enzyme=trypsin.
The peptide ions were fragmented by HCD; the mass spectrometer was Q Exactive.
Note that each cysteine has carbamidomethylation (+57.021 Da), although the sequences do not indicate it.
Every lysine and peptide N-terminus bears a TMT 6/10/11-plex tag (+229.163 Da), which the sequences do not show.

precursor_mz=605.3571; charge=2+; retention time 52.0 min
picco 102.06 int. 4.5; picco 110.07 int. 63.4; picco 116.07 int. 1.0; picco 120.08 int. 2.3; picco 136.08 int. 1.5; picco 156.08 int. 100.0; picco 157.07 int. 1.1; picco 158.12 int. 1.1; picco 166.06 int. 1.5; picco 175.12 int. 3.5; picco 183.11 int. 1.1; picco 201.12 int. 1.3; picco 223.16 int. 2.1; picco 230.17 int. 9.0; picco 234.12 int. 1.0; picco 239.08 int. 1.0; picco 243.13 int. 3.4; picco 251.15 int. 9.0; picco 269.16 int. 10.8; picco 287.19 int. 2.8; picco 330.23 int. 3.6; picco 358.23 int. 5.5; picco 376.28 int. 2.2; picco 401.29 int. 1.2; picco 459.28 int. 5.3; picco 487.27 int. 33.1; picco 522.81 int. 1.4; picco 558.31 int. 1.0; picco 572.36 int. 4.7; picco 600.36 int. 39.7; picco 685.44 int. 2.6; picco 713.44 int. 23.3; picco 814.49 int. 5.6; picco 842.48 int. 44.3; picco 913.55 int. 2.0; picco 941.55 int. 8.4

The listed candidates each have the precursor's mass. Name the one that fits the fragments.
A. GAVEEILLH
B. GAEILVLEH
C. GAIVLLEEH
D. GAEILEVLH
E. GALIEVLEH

GAEILEVLH, candidate D. Matching b and y ions: 5 for A, 6 for B, 3 for C, 9 for D and 4 for E.

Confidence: secure
Annotation: 102.06 (immonium E); 110.07 (immonium H); 156.08 (y1); 230.17 (tag ion); 243.13 (internal EI); 251.15 (y2-H2O); 269.16 (y2); 287.19 (b1); 330.23 (a2); 358.23 (b2); 459.28 (a3); 487.27 (b3); 572.36 (a4); 600.36 (b4); 685.44 (a5); 713.44 (b5); 814.49 (a6); 842.48 (b6); 913.55 (a7); 941.55 (b7)